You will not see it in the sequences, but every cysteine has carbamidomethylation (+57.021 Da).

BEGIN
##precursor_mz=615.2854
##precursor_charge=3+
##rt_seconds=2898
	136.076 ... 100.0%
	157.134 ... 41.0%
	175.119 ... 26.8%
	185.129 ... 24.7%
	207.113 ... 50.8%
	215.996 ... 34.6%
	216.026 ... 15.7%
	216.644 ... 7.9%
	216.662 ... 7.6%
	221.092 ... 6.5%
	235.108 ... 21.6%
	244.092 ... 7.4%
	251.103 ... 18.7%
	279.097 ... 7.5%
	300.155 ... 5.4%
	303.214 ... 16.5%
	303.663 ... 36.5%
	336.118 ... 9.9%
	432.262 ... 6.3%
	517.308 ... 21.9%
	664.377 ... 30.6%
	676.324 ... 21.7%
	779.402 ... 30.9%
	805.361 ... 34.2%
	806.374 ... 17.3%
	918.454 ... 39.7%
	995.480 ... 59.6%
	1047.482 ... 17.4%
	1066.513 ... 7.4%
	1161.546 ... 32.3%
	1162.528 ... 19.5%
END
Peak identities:
* 175.119 = y1
* 303.214 = y2
* 432.262 = y3
* 676.324 = y5
* 805.361 = y6
* 918.454 = y7
* 1047.482 = y8
* 1161.546 = y9
* 185.129 = b2
* 300.155 = b3
* 157.134 = a2
* 221.092 = int. YG
* 244.092 = int. NE
* 251.103 = int. DY-CO
* 279.097 = int. DY
* 336.118 = int. DYG
* 136.076 = imm(Y)
Best match: LADYGYNELEEDEKR
Match probability: 99%
Close rivals: none in contention
Molecular formula: C79H118N20O31
Error: +3.9 ppm
Matched intensity: 53%
Cleavages seen: 10 of 14
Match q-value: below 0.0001
Source protein: P-type Ca(2+) transporter (IGS65_004415, A0AAX1K4V7)
Position in protein: 38-52
Neutral mass: 1842.834 Da

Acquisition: The specimen is from Streptococcus mutans serotype C. Conditions of this sample: material: cytoplasmic membrane; medium: Terleckyj defined medium; genotype: wild type. Protein cleavage by trypsin. Spectra from Q Exactive HF.